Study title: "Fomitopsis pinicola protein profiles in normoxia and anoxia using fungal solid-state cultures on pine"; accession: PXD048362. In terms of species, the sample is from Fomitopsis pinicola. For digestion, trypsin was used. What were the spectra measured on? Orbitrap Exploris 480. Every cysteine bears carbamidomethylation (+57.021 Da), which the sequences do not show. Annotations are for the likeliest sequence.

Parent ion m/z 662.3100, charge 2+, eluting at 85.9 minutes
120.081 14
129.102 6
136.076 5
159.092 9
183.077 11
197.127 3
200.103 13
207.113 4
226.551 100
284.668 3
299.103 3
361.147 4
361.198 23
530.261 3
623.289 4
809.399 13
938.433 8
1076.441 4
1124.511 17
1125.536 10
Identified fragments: 361.198 = y2; 623.289 = y4; 809.399 = y6; 938.433 = y7; 1124.511 = y8; 200.103 = b2; 183.077 = b2-NH3; 120.081 = imm. F; 159.092 = imm. W
Likeliest peptide: AQWESVFDWR (0.99)
PTMs: none | Chemical formula: C62H82N16O17 | Mass error: +0.8 ppm | Explained intensity: 43% | Order not fixed by the main ion series: A1-Q2, S5-V6, F7-D8, W9-R10